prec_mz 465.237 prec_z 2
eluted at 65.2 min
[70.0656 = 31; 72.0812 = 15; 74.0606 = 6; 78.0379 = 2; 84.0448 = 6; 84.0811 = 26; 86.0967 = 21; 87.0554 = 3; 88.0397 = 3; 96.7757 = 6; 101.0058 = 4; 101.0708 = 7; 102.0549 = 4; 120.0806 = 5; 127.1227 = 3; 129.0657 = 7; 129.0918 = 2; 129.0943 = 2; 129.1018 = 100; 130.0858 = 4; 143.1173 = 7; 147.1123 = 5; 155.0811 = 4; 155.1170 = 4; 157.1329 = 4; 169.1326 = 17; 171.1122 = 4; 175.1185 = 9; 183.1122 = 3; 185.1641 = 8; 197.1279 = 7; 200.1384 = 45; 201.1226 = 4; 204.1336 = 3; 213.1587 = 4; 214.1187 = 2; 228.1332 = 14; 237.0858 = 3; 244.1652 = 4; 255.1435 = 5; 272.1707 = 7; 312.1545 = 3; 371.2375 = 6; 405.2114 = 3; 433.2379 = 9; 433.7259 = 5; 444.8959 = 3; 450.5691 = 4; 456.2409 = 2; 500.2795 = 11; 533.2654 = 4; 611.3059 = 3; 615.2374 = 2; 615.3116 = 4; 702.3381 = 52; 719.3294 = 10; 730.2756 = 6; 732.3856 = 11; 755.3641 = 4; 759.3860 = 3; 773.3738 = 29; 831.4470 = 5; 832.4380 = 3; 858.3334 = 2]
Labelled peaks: 175.1185 y1 +R, 272.1707 y2 +P, 500.2795 y4 +VE, 615.3116 y5 +D, 702.3381 y6 +S, 773.3738 y7 +A, 228.1332 b2 +(+57.02)-VA, 255.1435 y2-NH3, 129.1018 a1, 200.1384 a2, 70.0656 imm(P), 72.0812 imm(V), 84.0448 imm(E-H2O), 88.0397 imm(D), 102.0549 imm(E)
Candidate: (+57.02)-VASDVEPR
How sure: moderate
Neutral mass: 928.459 Da

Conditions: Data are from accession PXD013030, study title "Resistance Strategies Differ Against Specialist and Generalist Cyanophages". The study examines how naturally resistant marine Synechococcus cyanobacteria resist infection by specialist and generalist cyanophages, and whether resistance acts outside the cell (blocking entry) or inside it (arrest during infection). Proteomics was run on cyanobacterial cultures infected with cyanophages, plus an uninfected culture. Experimental condition: organism: Synechococcus; treatment: cyanophage infection. Protease used: trypsin. Recorded with HCD fragmentation (instrument: Q Exactive).